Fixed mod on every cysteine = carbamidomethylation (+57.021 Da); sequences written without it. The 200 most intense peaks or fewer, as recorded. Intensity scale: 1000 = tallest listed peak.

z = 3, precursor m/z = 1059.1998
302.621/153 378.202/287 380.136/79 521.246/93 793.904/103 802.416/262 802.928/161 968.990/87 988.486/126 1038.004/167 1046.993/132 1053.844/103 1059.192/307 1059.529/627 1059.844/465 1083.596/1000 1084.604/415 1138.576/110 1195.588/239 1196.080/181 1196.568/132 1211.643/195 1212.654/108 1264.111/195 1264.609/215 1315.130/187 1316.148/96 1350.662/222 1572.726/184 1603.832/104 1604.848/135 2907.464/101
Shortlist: {"TIYVATHDSIGLGEDGPTHQPIETLAHFR": 0.90}
Calculated mass: 3174.5734 Da
Mass error: +1.3 ppm
Intensity explained: 77%
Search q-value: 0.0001
From protein: Transketolase (ASPBRDRAFT_194499, A0A1L9UPI5)
Position in protein: 462-490
Order not fixed by the main ion series: T1-Y3, V4-T6, D8-S9, G11-D15, G16-H19, P21-R29
Fragment annotation: {"378.202": "b3", "793.904": "y14-NH3^2", "802.416": "y14^2", "988.486": "b9", "1038.004": "y19^2", "1046.993": "b20^2", "1059.192": "parent^3", "1059.529": "parent^3+i", "1083.596": "y9", "1084.604": "y9+i", "1195.588": "y22^2", "1196.080": "y22^2+i", "1211.643": "y10", "1212.654": "y10+i", "1264.111": "y23^2", "1264.609": "y23^2+i", "1315.130": "b25-NH3^2", "1350.662": "b26-NH3^2", "1572.726": "b15", "1603.832": "y14", "1604.848": "y14+i"}

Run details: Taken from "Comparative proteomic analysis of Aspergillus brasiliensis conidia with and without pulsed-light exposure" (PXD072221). The analysed material came from Aspergillus brasiliensis CBS 101740. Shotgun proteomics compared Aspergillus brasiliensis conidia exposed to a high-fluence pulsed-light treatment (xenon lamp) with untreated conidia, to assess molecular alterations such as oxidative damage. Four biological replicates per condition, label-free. Protein cleavage by trypsin. Measured on Q Exactive HF.